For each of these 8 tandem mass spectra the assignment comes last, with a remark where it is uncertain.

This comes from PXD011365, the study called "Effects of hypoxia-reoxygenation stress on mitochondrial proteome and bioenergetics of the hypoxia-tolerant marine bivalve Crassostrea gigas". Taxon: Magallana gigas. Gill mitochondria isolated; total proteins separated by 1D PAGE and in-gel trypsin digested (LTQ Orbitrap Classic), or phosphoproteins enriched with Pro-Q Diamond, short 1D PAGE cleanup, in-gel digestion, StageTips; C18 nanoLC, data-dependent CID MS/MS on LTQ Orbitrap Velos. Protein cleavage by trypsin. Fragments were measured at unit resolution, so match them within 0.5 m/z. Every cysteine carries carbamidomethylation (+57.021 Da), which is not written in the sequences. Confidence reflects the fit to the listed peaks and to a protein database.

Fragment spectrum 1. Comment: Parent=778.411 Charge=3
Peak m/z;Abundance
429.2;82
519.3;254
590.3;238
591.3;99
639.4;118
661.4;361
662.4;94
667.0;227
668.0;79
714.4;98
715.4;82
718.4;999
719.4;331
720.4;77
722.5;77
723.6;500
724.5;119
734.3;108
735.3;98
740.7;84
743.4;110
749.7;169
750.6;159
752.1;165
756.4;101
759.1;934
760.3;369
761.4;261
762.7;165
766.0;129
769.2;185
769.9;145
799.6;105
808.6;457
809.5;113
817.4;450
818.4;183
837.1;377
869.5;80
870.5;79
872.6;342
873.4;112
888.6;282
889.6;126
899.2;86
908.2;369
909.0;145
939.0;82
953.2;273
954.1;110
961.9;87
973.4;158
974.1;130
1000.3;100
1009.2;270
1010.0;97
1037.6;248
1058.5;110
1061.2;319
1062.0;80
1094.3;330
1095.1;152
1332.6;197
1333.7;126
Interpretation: VIDTPITEMGFAGLAVGAAMAGLK 0.90
Assigned peaks:
429.2	b4
519.3	y5
590.3	y6
591.3	y6 iso1
661.4	y7
662.4	y7 iso1
667.0	b13^2
714.4	b14-H2O^2
718.4	y8
719.4	y8 iso1
722.5	b7-H2O
723.6	b14^2
759.1	b15^2
808.6	b16^2
817.4	y9
818.4	y9 iso1
837.1	b17^2
869.5	b8
872.6	b18^2
888.6	y10
889.6	y10 iso1
899.2	b19-H2O^2
908.2	b19^2
953.2	y20^2
1009.2	b21^2
1037.6	b22^2
1058.5	y12
1061.2	y22^2
1094.3	b23^2
1332.6	b13

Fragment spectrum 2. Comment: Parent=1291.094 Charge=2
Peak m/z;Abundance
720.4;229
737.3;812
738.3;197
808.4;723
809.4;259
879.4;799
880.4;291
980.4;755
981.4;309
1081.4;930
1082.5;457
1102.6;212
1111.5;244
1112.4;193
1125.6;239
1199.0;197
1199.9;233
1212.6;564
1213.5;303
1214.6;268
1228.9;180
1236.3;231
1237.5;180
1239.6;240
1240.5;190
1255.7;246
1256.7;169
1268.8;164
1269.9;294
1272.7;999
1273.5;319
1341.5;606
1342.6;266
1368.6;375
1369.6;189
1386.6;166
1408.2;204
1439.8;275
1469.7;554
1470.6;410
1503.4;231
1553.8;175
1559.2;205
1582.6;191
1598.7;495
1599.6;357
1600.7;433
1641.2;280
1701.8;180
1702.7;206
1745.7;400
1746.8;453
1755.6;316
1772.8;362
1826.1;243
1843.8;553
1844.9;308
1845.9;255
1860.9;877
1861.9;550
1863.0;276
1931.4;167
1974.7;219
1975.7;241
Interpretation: not identified

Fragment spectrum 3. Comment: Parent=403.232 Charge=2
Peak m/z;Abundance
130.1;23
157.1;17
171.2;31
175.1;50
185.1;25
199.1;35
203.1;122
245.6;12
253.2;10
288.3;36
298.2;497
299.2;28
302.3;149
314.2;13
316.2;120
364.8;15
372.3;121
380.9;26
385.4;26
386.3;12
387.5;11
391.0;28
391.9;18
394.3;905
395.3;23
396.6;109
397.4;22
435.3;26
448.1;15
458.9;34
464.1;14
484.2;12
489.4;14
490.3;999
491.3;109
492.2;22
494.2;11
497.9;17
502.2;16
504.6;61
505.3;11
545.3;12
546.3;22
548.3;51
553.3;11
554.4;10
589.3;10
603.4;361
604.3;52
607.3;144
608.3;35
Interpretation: TTIPAFR 0.55
Assigned peaks:
185.1	b2-H2O
203.1	b2
288.3	a3
298.2	b3-H2O
302.3	y5^2
316.2	b3
394.3	precursor-H2O^2
490.3	y4
491.3	y4 iso1
603.4	y5
604.3	y5 iso1

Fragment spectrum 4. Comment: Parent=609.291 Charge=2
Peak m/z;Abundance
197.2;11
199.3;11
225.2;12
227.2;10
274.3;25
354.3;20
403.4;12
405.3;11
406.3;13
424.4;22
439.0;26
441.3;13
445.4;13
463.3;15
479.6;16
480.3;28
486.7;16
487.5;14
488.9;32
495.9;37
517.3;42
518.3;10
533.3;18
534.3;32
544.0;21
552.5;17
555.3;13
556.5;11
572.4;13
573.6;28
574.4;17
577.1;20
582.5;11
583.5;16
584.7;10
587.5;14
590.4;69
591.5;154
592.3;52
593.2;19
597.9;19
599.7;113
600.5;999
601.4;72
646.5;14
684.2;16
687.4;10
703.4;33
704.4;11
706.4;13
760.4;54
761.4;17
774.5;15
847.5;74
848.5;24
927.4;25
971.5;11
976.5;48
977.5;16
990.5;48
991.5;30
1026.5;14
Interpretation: EAGIDDQQSVR 0.35; alternatively NLDDNIDDKR 0.15
The fragments do not clearly separate these candidates.
Assigned peaks, taking the likeliest candidate:
274.3	y2
354.3	b4-NH3
424.4	y7^2
600.5	precursor-H2O^2
847.5	y7
848.5	y7 iso1
927.4	b9-NH3

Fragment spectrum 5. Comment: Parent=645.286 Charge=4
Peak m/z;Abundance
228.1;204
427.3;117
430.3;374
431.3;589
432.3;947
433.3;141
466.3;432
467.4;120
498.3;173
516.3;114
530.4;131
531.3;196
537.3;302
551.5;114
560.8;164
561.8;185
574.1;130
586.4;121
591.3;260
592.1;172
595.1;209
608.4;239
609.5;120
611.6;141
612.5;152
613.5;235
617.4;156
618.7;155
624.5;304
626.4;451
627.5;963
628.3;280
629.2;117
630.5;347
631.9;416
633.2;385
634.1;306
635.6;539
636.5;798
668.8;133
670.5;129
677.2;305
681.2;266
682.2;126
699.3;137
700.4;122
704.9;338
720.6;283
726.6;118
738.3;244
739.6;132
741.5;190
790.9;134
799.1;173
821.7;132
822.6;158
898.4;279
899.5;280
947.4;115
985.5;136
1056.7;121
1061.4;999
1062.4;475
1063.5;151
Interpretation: not identified

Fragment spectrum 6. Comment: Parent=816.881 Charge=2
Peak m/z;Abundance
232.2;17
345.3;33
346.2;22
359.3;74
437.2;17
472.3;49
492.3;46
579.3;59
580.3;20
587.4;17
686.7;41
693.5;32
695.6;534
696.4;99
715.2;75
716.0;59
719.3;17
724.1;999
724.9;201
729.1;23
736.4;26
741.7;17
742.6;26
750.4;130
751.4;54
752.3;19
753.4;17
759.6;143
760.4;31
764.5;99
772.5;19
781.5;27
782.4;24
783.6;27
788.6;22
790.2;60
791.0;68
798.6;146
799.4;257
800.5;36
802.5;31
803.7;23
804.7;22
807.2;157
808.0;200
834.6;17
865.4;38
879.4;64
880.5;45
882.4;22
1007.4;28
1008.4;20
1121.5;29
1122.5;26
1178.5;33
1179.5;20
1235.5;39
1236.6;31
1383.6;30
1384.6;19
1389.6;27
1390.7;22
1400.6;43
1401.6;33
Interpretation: NAGPGGGNQEGNSFIGR picked at isotope +1 0.90
Assigned peaks:
232.2	y2
345.3	y3
437.2	b6-NH3
492.3	y4
579.3	y5
580.3	y5 iso1
693.5	y6
695.6	y14^2
724.1	y15^2
736.4	b9-NH3
750.4	y7
751.4	y7 iso1
753.4	b9
759.6	y16^2
807.2	precursor-H2O^2
865.4	b10-NH3
879.4	y8
880.5	y8 iso1
882.4	b10
1007.4	y9
1008.4	y9 iso1
1121.5	y10
1178.5	y11
1179.5	y11 iso1
1235.5	y12
1236.6	y12 iso1
1383.6	b15-NH3
1384.6	b15-NH3 iso1
1389.6	y14
1390.7	y14 iso1
1400.6	b15
1401.6	b15 iso1

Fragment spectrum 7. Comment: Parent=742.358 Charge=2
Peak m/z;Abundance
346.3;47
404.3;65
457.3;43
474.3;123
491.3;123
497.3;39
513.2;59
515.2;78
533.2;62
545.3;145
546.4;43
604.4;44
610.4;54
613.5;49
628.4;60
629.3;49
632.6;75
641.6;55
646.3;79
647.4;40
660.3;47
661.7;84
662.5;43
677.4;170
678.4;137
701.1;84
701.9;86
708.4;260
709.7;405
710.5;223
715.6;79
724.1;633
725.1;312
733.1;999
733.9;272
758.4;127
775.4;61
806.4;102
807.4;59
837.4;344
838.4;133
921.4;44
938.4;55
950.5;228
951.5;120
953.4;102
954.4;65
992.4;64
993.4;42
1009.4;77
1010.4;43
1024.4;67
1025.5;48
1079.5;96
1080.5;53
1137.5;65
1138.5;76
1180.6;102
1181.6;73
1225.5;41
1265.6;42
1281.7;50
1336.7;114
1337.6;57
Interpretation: no reliable match

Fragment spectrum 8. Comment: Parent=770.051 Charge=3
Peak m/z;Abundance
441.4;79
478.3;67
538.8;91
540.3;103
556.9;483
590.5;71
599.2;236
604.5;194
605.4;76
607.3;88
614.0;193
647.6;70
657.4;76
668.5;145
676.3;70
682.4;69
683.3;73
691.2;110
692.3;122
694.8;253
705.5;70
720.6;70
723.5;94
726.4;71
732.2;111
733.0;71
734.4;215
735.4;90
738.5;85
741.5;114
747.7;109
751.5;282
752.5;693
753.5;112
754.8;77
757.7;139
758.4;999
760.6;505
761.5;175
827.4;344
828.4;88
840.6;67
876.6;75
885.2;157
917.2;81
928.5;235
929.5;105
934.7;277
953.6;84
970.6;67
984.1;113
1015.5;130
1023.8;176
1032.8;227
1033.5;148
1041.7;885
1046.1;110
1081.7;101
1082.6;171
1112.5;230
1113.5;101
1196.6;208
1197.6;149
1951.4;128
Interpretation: unknown